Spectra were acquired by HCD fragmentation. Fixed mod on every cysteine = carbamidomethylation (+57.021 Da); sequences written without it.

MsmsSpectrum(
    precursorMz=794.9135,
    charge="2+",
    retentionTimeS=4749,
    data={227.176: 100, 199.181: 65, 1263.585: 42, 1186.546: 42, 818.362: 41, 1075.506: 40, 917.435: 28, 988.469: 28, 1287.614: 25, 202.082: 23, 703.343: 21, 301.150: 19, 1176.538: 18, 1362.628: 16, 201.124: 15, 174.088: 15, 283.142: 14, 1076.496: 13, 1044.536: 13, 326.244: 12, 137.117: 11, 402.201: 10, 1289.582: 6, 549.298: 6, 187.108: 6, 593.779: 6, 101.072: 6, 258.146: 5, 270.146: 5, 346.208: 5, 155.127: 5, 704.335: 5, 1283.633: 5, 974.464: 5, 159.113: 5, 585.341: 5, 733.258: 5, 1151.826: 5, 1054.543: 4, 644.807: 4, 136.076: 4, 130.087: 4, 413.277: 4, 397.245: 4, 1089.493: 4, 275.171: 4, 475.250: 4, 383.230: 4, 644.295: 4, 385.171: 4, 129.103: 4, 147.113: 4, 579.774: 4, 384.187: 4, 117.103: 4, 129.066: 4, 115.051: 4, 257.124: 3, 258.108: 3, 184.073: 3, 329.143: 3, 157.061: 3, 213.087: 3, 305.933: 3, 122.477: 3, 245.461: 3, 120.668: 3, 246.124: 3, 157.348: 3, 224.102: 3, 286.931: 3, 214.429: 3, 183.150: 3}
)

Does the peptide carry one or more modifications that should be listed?
No, none to report.

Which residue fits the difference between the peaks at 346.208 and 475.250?
Taking the difference yields 129.042, in agreement with glutamate (E), residue mass 129.043.

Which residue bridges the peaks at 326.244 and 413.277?
gap=87.033; residue=serine (S); residue mass=87.032

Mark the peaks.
[(147.113, "y1+ +K"), (275.171, "y2+ +Q"), (346.208, "y3+ +A"), (475.250, "y4+ +E"), (703.343, "y6+ +NN"), (818.362, "y7+ +D"), (917.435, "y8+ +V"), (988.469, "y9+ +A"), (1075.506, "y10+ +S"), (1176.538, "y11+ +T"), (1263.585, "y12+ +S"), (227.176, "b2+ +LL"), (326.244, "b3+ +V"), (413.277, "b4+ +S"), (129.103, "y1-H2O+"), (130.087, "y1-NH3+"), (258.146, "y2-NH3+"), (579.774, "y11-H2O++"), (199.181, "a2+"), (159.113, "internal-VS-CO"), (187.108, "internal-VS"), (329.143, "internal-VDN"), (101.072, "immonium Q")]

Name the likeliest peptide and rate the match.
LLVSTSAVDNNEAQK (secure, 99%)

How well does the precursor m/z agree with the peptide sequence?
The error is +1.3 ppm, given a calculated m/z of 794.9125.

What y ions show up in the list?
y1, y2, y3, y4, y6, y7, y8, y9, y10, y11 and y12.

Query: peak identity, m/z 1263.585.
Ion: y12+. m/z: 1263.585. Corresponds to the last 12 residues (STSAVDNNEAQK), charge 1+.

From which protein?
RNA-binding protein 26 (RBM26, Q5T8P6), residues 711 to 725.